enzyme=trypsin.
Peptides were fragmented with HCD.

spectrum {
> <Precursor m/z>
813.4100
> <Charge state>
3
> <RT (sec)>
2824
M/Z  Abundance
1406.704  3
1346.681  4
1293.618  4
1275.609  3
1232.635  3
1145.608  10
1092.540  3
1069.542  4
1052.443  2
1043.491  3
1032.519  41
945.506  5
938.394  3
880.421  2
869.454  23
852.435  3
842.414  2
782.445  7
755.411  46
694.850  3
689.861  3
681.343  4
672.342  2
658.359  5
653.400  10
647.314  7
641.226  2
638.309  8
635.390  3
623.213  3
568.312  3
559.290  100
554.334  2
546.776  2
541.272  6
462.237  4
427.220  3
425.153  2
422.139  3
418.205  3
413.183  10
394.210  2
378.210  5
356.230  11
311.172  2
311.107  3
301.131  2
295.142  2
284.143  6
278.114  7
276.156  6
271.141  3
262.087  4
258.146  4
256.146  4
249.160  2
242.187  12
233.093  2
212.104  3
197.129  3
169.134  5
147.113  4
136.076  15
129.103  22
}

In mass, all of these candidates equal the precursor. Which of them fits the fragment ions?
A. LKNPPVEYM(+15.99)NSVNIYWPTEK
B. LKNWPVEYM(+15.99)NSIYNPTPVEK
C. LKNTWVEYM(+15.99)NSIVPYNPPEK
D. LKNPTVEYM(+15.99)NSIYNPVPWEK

D
The counts of b and y ions that match are 5 for A, 5 for B, 4 for C and 24 for D.

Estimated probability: 99%
Explained peaks: {"129.103": "y1-18", "136.076": "imm. Y", "147.113": "y1", "169.134": "int PV-28", "197.129": "int PV", "212.104": "int NP", "242.187": "b2", "256.146": "int PW-28", "258.146": "y2-18", "262.087": "int M(+15.99)N", "271.141": "y4-18(2+)", "276.156": "y2", "278.114": "int YN", "284.143": "int PW", "311.107": "int YM(+15.99)", "311.172": "int NPV", "356.230": "b3", "378.210": "y6(2+)", "413.183": "int PWE", "425.153": "int YM(+15.99)N", "427.220": "int PTVE", "462.237": "y3", "546.776": "b9(2+)", "554.334": "b5", "559.290": "y4", "635.390": "b6-18", "638.309": "b11-18(2+)", "647.314": "b11(2+)", "653.400": "b6", "658.359": "y5", "694.850": "b12-18(2+)", "755.411": "y6", "782.445": "b7", "842.414": "b14(2+)", "852.435": "y7-17", "869.454": "y7", "945.506": "b8", "1032.519": "y8", "1092.540": "b9", "1145.608": "y9", "1232.635": "y10", "1275.609": "b11-18", "1293.618": "b11", "1346.681": "y11", "1406.704": "b12"}